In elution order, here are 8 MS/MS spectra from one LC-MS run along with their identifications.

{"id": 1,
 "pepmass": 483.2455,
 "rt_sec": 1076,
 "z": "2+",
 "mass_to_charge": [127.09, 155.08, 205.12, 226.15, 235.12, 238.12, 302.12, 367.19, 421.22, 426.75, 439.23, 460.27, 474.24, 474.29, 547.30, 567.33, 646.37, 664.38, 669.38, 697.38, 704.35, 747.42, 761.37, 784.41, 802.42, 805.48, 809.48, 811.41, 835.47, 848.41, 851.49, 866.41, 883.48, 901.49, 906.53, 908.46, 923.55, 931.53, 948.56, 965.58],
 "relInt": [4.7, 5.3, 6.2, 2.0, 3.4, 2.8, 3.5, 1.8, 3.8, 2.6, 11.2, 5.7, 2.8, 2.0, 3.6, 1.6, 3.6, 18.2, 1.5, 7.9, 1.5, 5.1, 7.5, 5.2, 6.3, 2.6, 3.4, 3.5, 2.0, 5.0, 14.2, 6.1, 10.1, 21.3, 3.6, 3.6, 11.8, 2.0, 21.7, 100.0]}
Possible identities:
#1 GPM[Oxidation]PKPHSV - very high, 99%
PTMs: oxidation on M3 | Chemical formula: C42H68N12O12S | Explained intensity: 34% | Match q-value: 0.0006 | Neutral mass: 964.476 Da
Ions assigned:
y2: 205.12
y4: 439.23
y5: 567.33
y6: 664.38
y7: 811.41
y8: 908.46
b2: 155.08
b3: 302.12
b7: 761.37
b8: 848.41
y4-H2O: 421.22
y6-H2O: 646.37
y7-CH4SO: 747.42
b3-CH4SO: 238.12
b7-CH4SO: 697.38
b8-CH4SO: 784.41
a2: 127.09
p-H2O++: 474.24
internal-PKPH: 460.27
internal-PKPHS: 547.30

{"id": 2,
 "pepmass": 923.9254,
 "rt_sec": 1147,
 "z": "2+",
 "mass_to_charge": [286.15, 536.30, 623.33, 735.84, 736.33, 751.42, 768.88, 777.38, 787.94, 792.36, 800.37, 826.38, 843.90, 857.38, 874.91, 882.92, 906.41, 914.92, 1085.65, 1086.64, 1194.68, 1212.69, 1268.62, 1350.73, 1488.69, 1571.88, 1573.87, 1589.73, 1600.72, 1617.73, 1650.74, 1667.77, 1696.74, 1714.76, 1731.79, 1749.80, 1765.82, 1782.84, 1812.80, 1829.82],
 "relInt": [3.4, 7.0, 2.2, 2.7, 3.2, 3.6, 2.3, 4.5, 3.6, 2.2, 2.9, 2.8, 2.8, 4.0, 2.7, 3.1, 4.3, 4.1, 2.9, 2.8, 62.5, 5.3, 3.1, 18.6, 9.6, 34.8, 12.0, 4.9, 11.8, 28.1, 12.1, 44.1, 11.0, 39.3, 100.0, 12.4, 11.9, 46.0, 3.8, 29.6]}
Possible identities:
#1 ERHLSKM[Oxidation]QQNGYENP - very high, 99%
PTMs: oxidation on M7 | Chemical formula: C76H119N25O27S | Explained intensity: 40% | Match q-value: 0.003 | Neutral mass: 1845.836 Da
Ions assigned:
b2: 286.15
b4: 536.30
b5: 623.33
b6: 751.42
b10: 1268.62
b12: 1488.69
b13: 1617.73
b14: 1731.79
b12-H2O++: 735.84
b12-NH3++: 736.33
b13-NH3: 1600.72
b13-H2O++: 800.37
b14-NH3: 1714.76
b14-H2O++: 857.38
p-H2O++: 914.92

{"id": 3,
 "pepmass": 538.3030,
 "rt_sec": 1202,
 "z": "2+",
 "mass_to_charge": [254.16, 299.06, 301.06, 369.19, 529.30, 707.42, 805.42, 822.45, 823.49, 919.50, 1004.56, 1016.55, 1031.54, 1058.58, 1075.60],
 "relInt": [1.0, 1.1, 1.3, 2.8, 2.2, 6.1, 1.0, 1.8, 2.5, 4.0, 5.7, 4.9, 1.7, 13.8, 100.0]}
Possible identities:
#1 RPDGKLRYA - high, 90%
PTMs: none | Chemical formula: C47H78N16O13 | Explained intensity: 81% | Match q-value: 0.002 | Neutral mass: 1074.591 Da
Ions assigned:
y6: 707.42
y7: 822.45
y8: 919.50
b2: 254.16
b3: 369.19
b7: 823.49
y7-NH3: 805.42
p-H2O++: 529.30
p: 1075.60

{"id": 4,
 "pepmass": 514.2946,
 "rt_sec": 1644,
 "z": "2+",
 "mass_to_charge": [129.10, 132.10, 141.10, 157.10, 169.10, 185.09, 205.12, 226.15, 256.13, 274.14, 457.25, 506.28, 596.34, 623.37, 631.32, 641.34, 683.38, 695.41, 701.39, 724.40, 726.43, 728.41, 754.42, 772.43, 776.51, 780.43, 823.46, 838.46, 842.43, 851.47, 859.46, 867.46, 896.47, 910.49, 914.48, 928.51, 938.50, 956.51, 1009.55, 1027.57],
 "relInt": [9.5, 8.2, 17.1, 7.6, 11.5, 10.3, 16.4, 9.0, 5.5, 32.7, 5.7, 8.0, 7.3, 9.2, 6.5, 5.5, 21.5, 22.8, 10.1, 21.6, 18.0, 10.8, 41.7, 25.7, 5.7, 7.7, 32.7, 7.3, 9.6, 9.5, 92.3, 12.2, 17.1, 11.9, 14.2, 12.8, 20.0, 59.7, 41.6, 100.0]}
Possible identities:
#1 VPKPSSVQSV - high, 90%
PTMs: none | Chemical formula: C45H78N12O15 | Explained intensity: 26% | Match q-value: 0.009 | Neutral mass: 1026.575 Da
Ions assigned:
y2: 205.12
y9: 928.51
b6: 596.34
b7: 695.41
b8: 823.46
b9: 910.49
p: 1027.57

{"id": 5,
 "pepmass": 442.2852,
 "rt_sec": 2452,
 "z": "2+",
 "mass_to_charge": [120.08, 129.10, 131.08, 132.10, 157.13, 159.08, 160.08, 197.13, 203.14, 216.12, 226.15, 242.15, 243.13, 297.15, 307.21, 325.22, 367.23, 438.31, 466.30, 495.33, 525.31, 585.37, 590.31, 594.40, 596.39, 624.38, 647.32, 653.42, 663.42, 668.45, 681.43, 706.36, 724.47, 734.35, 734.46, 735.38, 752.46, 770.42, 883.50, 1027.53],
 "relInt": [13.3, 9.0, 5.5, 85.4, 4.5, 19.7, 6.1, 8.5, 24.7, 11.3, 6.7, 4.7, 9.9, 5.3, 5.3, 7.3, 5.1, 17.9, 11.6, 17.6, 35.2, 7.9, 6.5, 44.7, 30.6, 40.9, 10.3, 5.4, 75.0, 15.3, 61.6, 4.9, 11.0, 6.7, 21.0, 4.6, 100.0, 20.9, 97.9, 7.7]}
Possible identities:
#1 KPVIGVSAL - very high, 99%
PTMs: none | Chemical formula: C41H74N10O11 | Explained intensity: 57% | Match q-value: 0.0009 | Neutral mass: 882.556 Da
Ions assigned:
y1: 132.10
y2: 203.14
b2: 226.15
b3: 325.22
b4: 438.31
b5: 495.33
b6: 594.40
b7: 681.43
b8: 752.46
b3-H2O: 307.21
b7-H2O: 663.42
a8: 724.47
internal-SA-CO: 131.08
internal-SA: 159.08
internal-PV: 197.13
internal-PVIG: 367.23
internal-PVIGV: 466.30

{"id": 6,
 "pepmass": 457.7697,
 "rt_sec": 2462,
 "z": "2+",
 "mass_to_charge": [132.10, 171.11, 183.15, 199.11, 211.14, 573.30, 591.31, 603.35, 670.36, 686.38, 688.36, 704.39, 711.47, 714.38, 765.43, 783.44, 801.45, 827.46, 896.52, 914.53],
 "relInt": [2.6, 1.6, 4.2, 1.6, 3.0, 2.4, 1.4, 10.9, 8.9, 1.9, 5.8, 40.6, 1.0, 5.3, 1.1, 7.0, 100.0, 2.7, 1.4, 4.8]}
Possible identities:
#1 LPTSRLDL - very high, 99%
PTMs: none | Chemical formula: C40H71N11O13 | Explained intensity: 86% | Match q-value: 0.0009 | Neutral mass: 913.525 Da
Ions assigned:
y1: 132.10
y5: 603.35
y6: 704.39
y7: 801.45
b2: 211.14
b7: 783.44
y6-H2O: 686.38
b7-H2O: 765.43
a2: 183.15
p: 914.53
internal-PT-CO: 171.11
internal-PT: 199.11

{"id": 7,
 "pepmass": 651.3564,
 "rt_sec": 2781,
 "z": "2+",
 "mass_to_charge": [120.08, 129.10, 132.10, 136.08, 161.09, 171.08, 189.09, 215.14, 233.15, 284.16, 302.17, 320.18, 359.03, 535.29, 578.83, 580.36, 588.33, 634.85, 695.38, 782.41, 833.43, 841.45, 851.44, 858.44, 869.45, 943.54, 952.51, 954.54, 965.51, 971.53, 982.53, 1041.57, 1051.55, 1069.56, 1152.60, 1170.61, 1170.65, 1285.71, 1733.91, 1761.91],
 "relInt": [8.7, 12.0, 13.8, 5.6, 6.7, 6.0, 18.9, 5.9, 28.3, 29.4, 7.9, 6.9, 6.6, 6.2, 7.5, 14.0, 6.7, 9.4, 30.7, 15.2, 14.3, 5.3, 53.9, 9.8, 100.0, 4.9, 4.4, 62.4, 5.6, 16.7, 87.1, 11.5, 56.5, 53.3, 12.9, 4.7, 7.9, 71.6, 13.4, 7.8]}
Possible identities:
#1 NPRVLDSSISTL - very high, 99%
PTMs: none | Chemical formula: C55H96N16O20 | Explained intensity: 72% | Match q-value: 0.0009 | Neutral mass: 1300.698 Da
Ions assigned:
y1: 132.10
y2: 233.15
y3: 320.18
b5: 580.36
b6: 695.38
b7: 782.41
b8: 869.45
b9: 982.53
b10: 1069.56
b10++: 535.29
b11: 1170.61
y2-H2O: 215.14
y3-H2O: 302.17
b8-H2O: 851.44
b9-NH3: 965.51
b10-H2O: 1051.55
b11-H2O: 1152.60
a8: 841.45
a9: 954.54
a10: 1041.57
internal-ST-CO: 161.09
internal-ST-H2O: 171.08
internal-ST: 189.09

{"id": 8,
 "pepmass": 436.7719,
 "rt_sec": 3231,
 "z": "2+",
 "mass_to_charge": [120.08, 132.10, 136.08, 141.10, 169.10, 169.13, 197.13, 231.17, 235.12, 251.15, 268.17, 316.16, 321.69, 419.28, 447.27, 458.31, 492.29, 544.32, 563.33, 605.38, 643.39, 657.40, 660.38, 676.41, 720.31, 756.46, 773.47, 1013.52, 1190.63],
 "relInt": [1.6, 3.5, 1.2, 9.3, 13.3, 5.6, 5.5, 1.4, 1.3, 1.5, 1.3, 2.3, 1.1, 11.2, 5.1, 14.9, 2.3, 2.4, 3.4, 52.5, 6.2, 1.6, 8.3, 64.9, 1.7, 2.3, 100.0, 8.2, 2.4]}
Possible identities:
#1 VPAFGLRL - very high, 99%
PTMs: none | Chemical formula: C42H69N11O9 | Explained intensity: 82% | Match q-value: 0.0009 | Neutral mass: 871.529 Da
Ions assigned:
y1: 132.10
y4: 458.31
y5: 605.38
y6: 676.41
y7: 773.47
b2: 197.13
b3: 268.17
a2: 169.13
internal-PA-CO: 141.10
internal-PA: 169.10
internal-PAF: 316.16
immonium F: 120.08

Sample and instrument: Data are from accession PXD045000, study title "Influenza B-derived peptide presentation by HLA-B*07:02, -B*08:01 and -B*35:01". Sample origin: Homo sapiens. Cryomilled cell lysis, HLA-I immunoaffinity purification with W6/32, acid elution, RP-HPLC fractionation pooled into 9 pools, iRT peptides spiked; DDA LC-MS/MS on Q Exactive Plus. The sample: strain: C1R.B*07:02; material: B-lymphoblastoid cells; genotype: transfected with HLA-B*07:02; treatment: uninfected; extract: HLA class I peptides immunopurified with W6/32 antibody; fraction: pool 8. These peptides were analyzed without prior protease digestion.